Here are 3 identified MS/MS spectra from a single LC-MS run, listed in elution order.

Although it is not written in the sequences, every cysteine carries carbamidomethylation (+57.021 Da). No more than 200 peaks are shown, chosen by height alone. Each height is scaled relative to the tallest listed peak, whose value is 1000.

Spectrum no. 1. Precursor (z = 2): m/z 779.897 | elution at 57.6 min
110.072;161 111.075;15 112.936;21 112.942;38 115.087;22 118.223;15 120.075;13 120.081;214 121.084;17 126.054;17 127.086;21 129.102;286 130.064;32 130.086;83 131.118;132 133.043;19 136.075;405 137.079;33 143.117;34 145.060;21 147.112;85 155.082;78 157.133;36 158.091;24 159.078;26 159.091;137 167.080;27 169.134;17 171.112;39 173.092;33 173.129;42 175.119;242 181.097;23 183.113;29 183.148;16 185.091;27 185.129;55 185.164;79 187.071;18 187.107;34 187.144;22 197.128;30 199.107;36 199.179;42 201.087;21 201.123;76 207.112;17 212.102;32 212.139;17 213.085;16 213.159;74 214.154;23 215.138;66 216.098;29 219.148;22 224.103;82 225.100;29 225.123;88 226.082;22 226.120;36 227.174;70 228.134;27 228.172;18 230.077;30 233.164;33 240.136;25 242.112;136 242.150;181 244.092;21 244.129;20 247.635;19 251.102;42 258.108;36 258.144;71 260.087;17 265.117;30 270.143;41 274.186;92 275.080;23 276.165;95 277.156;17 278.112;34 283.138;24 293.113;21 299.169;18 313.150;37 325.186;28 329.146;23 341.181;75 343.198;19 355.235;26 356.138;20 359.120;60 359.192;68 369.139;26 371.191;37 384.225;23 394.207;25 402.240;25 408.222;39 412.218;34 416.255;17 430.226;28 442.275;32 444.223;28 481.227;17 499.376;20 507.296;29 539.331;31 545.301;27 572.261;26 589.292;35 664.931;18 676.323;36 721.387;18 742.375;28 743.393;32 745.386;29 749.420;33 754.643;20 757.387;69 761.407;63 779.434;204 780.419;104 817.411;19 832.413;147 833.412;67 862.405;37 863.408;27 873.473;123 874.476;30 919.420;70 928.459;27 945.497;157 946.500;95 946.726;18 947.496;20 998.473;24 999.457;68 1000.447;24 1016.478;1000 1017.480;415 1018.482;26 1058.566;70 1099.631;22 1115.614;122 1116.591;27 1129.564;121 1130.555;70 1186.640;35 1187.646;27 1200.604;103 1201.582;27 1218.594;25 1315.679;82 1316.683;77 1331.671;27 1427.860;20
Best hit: ATSVALPGWSPSETR, high, 99%
Backbone bonds with an ion: 10 of 14; Measured neutral mass: 1557.779 Da
Labelled peaks:
- y1, 175.119
- y2, 276.165
- y5, 589.292
- y6, 676.323
- y7, 862.405
- y8, 919.420
- y9, 1016.478
- y10, 1129.564
- y11, 1200.604
- b2, 173.092
- b4, 359.192
- b5, 430.226
- y1-NH3, 158.091
- y5-NH3, 572.261
- y9-H2O, 998.473
- y9-NH3, 999.457
- b2-H2O, 155.082
- b3-H2O, 242.112
- b4-H2O, 341.181
- b5-H2O, 412.218
- int(SVA-H2O), 240.136
- int(SVA), 258.144
- W immonium, 159.091
- y7 iso1, 863.408
- y9 iso1, 1017.480
- y9 iso2, 1018.482
Probable second peptide in the scan: LQEAGILSAEELQR (2+, m/z 778.92): b2 242.150, b3 371.191, y4 545.301, y6 745.386, y7 832.413, y8 945.497, y11 1186.640, y12 1315.679

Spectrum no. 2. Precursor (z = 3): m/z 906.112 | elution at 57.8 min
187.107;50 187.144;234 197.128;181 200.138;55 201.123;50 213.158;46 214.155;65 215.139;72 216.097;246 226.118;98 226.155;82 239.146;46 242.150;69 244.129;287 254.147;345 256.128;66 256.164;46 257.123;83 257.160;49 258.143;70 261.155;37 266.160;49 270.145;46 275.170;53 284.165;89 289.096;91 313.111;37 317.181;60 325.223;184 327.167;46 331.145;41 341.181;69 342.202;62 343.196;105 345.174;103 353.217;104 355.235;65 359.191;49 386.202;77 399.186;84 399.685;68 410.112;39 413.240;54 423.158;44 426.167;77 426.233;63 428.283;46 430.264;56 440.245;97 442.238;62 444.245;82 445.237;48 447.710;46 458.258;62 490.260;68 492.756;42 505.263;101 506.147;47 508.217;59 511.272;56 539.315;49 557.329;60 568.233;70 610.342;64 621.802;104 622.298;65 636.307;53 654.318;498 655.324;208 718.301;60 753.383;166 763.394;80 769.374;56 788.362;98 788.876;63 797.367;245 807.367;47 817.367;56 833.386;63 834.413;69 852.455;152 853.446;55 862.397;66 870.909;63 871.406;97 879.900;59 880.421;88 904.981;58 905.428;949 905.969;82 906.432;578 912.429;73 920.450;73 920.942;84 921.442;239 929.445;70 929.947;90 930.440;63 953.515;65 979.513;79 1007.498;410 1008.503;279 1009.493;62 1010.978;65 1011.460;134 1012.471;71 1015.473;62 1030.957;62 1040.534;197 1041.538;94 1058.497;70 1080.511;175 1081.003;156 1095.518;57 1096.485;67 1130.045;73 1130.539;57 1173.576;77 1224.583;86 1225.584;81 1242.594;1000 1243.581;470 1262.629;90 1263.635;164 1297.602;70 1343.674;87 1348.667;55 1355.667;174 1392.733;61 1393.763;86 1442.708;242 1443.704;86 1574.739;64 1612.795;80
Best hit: ITSGVVVCQCGLSIPSHSSELTEQK, high, 99%
Backbone bonds with an ion: 14 of 24; Measured neutral mass: 2715.314 Da
Labelled peaks:
- y2, 275.170
- y4, 505.263
- y7, 834.413
- y8, 921.442
- y9, 1058.497
- y11, 1242.594
- y11 2+, 621.802
- y12, 1355.667
- y13, 1442.708
- y15, 1612.795
- y18 2+, 1030.957
- y19 2+, 1080.511
- y20 2+, 1130.045
- b2, 215.139
- b4, 359.191
- b5, 458.258
- b6, 557.329
- y2-H2O, 257.160
- y2-NH3, 258.143
- y3-H2O, 386.202
- y4-H2O 2+, 244.129
- y11-H2O, 1224.583
- b2-H2O, 197.128
- b3-H2O, 284.165
- b4-H2O, 341.181
- b5-H2O, 440.245
- b6-H2O, 539.315
- a2, 187.144
- a5, 430.264
- int(GVV), 256.164
- int(CGL), 331.145
- int(SGVV), 343.196
- int(TSGV), 345.174
- int(GVVV), 355.235
- int(CQCG), 506.147
- y11 2+ iso1, 622.298
- y19 2+ iso1, 1081.003
- y20 2+ iso1, 1130.539
- y11-H2O iso1, 1225.584
- y13 iso1, 1443.704

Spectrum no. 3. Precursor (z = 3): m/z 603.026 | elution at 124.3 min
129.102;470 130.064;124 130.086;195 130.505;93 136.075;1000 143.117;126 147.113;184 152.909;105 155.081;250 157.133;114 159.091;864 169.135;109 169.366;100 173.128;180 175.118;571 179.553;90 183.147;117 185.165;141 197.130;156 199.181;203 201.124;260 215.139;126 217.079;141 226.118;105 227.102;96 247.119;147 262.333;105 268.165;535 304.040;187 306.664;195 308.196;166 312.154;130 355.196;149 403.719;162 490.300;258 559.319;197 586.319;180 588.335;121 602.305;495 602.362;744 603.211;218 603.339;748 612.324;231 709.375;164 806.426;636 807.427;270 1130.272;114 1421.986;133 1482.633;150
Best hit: GPLIPPLLSLPPPPWGR, fairly high, 90%
Backbone bonds with an ion: 6 of 16; Measured neutral mass: 1806.056 Da
Labelled peaks:
- y1, 175.118
- y5, 612.324
- y5 2+, 306.664
- y6, 709.375
- y6 2+, 355.196
- y7, 806.426
- y7 2+, 403.719
- b2, 155.081
- b3, 268.165
- int(IPP), 308.196
- W immonium, 159.091
- y7 iso1, 807.427

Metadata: This one is from Homo sapiens. The study examines how stable lentiviral overexpression of HDAC5 changes the proteome of four urothelial carcinoma cell lines (RT112, VM-Cub-1, SW1710, UM-UC-3), each compared with its vector-only control. A benign immortalized urothelial cell line (HBLAK) with vector only was included as a non-cancerous reference. Peptides were generated by digestion with trypsin. MS2 spectra: HCD, acquired on Q Exactive.